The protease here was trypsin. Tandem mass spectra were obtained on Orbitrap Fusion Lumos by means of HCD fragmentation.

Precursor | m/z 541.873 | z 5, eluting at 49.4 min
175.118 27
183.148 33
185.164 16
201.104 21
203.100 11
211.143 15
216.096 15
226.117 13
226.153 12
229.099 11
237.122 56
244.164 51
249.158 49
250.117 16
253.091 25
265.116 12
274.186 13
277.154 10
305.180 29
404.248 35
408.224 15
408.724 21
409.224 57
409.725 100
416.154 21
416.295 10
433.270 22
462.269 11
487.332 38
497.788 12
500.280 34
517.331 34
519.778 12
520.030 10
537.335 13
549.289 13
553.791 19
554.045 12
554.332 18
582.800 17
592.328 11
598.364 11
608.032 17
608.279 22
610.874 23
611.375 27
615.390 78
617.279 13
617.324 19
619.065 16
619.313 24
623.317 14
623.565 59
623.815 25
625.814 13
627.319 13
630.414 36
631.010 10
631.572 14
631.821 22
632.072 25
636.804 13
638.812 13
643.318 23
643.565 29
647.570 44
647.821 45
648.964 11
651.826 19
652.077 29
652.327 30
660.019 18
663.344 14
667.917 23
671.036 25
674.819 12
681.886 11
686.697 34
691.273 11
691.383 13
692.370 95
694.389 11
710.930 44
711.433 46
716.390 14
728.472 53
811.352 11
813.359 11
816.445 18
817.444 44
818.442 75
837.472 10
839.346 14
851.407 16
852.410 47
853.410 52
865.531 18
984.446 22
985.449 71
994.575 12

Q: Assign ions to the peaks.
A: y1 at 175.118 | y3 at 416.295 | y4 at 487.332 | y5 at 615.390 | y6 at 728.472 | y7 at 865.531 | y7++ at 433.270 | y8 at 994.575 | y8++ at 497.788 | y9++ at 554.332 | y10++ at 610.874 | y12++ at 710.930 | y16+++ at 631.010 | y17+++ at 660.019 | y18+++ at 692.370 | b2 at 216.096 | y5-NH3 at 598.364 | y10++ 13C at 611.375 | y12++ 13C at 711.433

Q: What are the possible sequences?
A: TNYDHPSAM[Oxidation]DHSLLLEHLQALKR
Confidence: confident
Other candidates: n/a

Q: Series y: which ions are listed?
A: y1, y3, y4, y5, y6, y7, y8, y9, y10, y12, y16, y17 and y18.

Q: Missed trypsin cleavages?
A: 1 missed, following K22.